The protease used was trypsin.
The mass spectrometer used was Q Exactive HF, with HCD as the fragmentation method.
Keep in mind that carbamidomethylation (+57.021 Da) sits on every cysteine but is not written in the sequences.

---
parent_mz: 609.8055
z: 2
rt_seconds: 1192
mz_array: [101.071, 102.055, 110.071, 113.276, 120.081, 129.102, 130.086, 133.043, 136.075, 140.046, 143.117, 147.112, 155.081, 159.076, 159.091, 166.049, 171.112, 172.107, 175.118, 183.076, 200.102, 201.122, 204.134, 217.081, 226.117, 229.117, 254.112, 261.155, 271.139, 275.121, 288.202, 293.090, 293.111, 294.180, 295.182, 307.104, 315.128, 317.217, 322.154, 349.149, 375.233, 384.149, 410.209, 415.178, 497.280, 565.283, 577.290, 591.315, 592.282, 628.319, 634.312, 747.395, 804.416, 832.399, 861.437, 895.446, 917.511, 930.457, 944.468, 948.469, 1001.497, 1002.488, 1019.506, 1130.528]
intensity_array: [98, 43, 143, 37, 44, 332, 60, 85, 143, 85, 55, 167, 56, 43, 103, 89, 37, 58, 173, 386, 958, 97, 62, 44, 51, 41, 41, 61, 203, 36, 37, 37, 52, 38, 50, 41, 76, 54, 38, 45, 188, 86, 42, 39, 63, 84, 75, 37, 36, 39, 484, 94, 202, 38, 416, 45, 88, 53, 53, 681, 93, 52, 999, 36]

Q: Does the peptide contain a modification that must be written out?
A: No, nothing to report.

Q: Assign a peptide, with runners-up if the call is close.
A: AQASGGIGSDSLR [99%]

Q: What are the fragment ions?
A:
Q immonium	101.071
int. GI-CO	143.117
int. AS	159.076
int. GI	171.112
a2	172.107
y1	175.118
b2-NH3	183.076
b2	200.102
int. SL	201.122
b3-NH3	254.112
b3	271.139
y2	288.202
y3	375.233
y12-H2O++	565.283
y5	577.290
y6	634.312
y7	747.395
y8	804.416
y9	861.437
y10-H2O	930.457
y10	948.469
y11-H2O	1001.497
y11-NH3	1002.488
y11	1019.506
y12-NH3	1130.528

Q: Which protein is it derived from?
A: Epsin-2-like (LOC116299297, A0A6P8ICZ3, Actinia tenebrosa), residues 152 to 164.

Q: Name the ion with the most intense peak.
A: m/z 1019.506 is labelled y11, which refers to the last 11 residues (ASGGIGSDSLR), charge 1+.

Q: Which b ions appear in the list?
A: b2 and b3.